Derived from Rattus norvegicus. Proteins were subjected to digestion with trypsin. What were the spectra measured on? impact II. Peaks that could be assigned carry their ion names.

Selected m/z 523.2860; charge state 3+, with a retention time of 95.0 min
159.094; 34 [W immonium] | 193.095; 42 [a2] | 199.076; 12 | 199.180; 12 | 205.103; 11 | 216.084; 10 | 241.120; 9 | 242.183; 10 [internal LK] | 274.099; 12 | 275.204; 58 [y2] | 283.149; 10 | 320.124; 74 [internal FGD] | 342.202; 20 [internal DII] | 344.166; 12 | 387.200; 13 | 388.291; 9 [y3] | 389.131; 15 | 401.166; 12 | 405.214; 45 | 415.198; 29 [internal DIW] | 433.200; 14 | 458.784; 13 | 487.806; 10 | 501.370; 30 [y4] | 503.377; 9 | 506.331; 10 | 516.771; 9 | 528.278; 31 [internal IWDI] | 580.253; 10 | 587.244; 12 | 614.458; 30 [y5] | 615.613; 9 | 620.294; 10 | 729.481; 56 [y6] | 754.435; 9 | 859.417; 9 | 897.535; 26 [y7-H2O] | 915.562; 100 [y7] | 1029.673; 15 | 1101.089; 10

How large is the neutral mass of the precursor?
Using (m/z − 1.00728) × 3, the mass is 1566.836 Da.

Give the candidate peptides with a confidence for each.
GYFGDIWDIILKK
Match confidence: 99%

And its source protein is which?
Fatty-acid amide hydrolase 1 (Faah, P97612), residues 525 to 537.

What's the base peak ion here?
m/z 915.562 is labelled y7, which refers to the last 7 residues (WDIILKK), charge 1+.

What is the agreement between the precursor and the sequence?
From the calculated m/z, 523.2888, an error of -5.4 ppm follows.